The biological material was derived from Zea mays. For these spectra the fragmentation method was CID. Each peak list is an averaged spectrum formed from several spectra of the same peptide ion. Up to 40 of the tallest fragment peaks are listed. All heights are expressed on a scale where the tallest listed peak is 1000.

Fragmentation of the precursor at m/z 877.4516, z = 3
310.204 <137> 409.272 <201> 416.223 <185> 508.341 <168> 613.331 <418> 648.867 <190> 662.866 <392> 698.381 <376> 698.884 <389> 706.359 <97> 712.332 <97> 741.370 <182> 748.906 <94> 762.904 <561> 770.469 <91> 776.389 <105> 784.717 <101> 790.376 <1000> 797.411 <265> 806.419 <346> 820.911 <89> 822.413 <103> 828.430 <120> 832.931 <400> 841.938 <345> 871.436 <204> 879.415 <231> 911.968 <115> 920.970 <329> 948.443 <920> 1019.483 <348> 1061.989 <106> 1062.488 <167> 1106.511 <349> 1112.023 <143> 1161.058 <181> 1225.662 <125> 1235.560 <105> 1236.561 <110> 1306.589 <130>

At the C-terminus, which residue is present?
F (phenylalanine).

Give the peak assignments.
790.376 is y6; 948.443 is y8; 762.904 is b15(2+); 613.331 is b12(2+); 832.931 is b17-H2O(2+); 662.866 is b13(2+); 698.884 is b14(2+) 13C; 698.381 is b14(2+); 1106.511 is y10; 1019.483 is y9; 806.419 is b16(2+); 841.938 is b17(2+); 920.970 is b19(2+); 797.411 is b16-H2O(2+); 871.436 is precursor-H2O(3+); 409.272 is b4; 416.223 is y3; 1161.058 is y22(2+); 508.341 is b5; 1062.488 is y20(2+) 13C; 310.204 is b3; 1306.589 is y12; 1225.662 is b12; 911.968 is b19-H2O(2+); 1236.561 is y11 13C; 1061.989 is y20(2+); 1235.560 is y11; 770.469 is b7

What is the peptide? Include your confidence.
LPVVVYVHGGGFVAESAASPNYHLF [99%]

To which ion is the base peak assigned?
The identity of the m/z 790.376 peak is y6: the last 6 residues (PNYHLF), charge 1+.